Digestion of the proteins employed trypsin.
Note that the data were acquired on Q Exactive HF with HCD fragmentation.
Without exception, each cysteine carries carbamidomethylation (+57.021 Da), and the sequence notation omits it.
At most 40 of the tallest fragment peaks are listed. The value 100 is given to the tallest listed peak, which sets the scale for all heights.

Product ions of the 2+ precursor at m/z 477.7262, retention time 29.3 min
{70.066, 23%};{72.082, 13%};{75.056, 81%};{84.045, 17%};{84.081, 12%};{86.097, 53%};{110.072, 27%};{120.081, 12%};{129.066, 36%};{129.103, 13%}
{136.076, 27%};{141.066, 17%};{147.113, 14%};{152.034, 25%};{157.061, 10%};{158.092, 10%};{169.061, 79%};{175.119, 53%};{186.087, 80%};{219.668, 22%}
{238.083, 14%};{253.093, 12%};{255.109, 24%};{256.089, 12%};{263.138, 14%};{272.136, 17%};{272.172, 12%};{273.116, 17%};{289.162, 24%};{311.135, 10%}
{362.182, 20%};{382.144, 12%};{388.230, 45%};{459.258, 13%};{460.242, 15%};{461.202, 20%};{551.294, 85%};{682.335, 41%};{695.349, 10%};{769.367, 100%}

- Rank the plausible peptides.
    GQSMYVNR, 0.99

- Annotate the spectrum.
  72.082 V immonium
84.045 Q-17 immonium
136.076 Y immonium
158.092 a2
169.061 b2-17
175.119 y1
186.087 b2
255.109 b3-18
256.089 b3-17
263.138 int YV
272.136 y2-17
289.162 y2
382.144 int SMY
388.230 y3
551.294 y4
682.335 y5
769.367 y6

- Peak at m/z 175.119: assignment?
  The ion observed at m/z 175.119 is y1. It represents the last residue (R), charge 1+.